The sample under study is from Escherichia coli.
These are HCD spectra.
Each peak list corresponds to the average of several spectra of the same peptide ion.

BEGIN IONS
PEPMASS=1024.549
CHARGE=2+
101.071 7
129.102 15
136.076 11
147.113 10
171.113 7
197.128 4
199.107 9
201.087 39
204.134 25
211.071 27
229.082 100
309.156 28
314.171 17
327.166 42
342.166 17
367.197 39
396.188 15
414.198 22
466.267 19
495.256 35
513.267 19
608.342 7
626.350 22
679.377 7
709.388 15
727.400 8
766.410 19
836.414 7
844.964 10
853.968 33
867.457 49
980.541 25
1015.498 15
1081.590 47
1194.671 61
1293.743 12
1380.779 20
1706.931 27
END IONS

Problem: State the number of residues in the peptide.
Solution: 19 residues long.

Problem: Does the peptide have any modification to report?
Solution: The answer is yes: acetylation on the N-terminus.

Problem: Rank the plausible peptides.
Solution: [Acetyl]-DAIPTQSVLTITSNVVYGK
Est. probability: 0.99

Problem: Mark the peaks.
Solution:
  229.08 b2
  1194.67 y11
  867.46 y8
  1081.59 y10
  327.17 internal PTQ
  367.20 y3
  201.09 a2
  853.97 y16(2+)
  309.16 internal PTQ-H2O
  211.07 b2-H2O
  1706.93 y16
  204.13 y2
  980.54 y9
  414.20 internal PTQS
  626.35 internal PTQSVL
  1380.78 y13
  766.41 y7
  513.27 internal PTQSV
  466.27 y4
  342.17 b3
  314.17 a3
  129.10 y1-H2O
  1293.74 y12
  136.08 imm Y
  147.11 y1
  844.96 y16-H2O(2+)
  199.11 internal PT
  679.38 y6
  171.11 internal PT-CO
  836.41 b8-H2O
  101.07 imm Q

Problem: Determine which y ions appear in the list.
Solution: y1, y2, y3, y4, y6, y7, y8, y9, y10, y11, y12, y13 and y16.

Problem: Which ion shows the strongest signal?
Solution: The peak at m/z 229.082 belongs to b2, i.e. the first 2 residues (DA), charge 1+.

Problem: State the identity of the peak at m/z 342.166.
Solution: That's b3 at m/z 342.166, in other words the first 3 residues (DAI), charge 1+.